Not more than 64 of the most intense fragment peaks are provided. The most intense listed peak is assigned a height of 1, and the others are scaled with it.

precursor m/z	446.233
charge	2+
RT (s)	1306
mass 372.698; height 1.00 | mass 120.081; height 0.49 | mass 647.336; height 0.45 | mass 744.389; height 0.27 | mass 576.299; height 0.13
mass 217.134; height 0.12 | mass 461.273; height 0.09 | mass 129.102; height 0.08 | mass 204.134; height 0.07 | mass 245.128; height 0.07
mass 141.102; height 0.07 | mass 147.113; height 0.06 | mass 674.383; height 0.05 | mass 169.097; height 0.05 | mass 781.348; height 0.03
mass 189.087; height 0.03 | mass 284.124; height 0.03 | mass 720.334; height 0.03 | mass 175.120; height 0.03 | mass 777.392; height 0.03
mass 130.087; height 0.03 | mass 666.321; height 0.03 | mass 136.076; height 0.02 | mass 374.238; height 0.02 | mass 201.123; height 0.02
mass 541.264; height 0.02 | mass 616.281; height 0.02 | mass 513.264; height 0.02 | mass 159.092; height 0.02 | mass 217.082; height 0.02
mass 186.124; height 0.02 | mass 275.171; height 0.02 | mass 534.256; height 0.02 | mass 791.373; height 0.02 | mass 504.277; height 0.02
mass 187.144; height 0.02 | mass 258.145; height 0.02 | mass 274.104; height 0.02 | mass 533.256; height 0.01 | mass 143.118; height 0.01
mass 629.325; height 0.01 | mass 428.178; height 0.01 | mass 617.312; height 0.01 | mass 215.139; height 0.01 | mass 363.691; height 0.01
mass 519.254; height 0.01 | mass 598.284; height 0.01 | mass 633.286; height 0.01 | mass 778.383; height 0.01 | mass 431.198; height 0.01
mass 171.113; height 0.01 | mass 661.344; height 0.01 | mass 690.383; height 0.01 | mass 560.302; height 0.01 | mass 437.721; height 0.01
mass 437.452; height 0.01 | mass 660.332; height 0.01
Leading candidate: FPADSGLGK [99%]
Formula: C40H62N10O13
Calculated mass: 890.4498 Da
Explained intensity: 85%
Order taken from the database: G6-L7
Fragment annotation: 120.08 F immonium, 129.10 y1-H2O, 130.09 y1-NH3, 141.10 PA-CO internal, 143.12 GL-CO internal, 147.11 y1, 169.10 PA internal, 171.11 GL internal, 186.12 y2-H2O, 204.13 y2, 217.13 a2, 245.13 b2, 258.15 SGL internal, 274.10 ADS internal, 284.12 PAD internal, 363.69 y8-H2O^2+, 372.70 y8^2+, 374.24 y4, 428.18 PADSG internal, 431.20 b4, 437.72 p-NH3^2+, 461.27 y5, 541.26 PADSGL internal, 576.30 y6, 629.33 y7-H2O, 647.34 y7, 744.39 y8

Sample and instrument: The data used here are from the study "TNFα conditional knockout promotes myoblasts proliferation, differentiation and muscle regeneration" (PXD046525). Biological source: Mus musculus. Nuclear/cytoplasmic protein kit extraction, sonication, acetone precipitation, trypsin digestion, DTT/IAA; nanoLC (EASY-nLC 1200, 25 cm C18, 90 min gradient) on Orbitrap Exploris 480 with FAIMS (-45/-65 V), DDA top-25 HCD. Conditions of this sample: material: primary myoblasts; genotype: floxed control (Tnf flox); time: 2 days differentiation; extract: nuclear protein fraction. Proteolytic enzyme: trypsin. Setup: Orbitrap Exploris 480, HCD.